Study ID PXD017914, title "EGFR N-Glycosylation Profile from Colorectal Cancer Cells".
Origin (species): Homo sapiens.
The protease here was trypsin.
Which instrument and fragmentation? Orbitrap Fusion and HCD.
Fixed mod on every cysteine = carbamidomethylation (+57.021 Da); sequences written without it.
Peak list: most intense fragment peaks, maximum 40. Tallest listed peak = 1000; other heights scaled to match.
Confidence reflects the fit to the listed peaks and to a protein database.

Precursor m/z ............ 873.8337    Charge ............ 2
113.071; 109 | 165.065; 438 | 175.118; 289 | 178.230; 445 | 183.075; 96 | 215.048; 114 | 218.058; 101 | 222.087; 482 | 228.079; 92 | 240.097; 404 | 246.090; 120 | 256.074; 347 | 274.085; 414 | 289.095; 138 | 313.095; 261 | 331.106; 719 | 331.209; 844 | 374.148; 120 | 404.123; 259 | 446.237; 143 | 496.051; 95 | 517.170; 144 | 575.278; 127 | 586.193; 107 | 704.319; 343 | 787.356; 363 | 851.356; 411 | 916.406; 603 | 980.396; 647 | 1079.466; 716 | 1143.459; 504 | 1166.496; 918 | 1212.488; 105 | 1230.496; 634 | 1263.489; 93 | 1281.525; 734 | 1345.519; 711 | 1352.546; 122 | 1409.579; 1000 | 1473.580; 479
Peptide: [+42.0106]-ACGADSYEM[+15.9949]EEDGVR
Certainty: 0.80
Also possible: something unlisted, 0.20
Observed mass: 1745.653 Da
Peak annotations:
175.118  y1
331.209  y3
446.237  y4
575.278  y5
704.319  y6
851.356  y7
980.396  y8
1143.459  y9
1230.496  y10
1345.519  y11
1473.580  y13
274.085  b2
331.106  b3
517.170  b5
787.356  y7-CH4SO
916.406  y8-CH4SO
1079.466  y9-CH4SO
1166.496  y10-CH4SO
1212.488  y10-H2O
1281.525  y11-CH4SO
1409.579  y13-CH4SO
256.074  b2-H2O
313.095  b3-H2O
586.193  b6-H2O
246.090  a2
218.058  CG internal
289.095  CGA internal
404.123  CGAD internal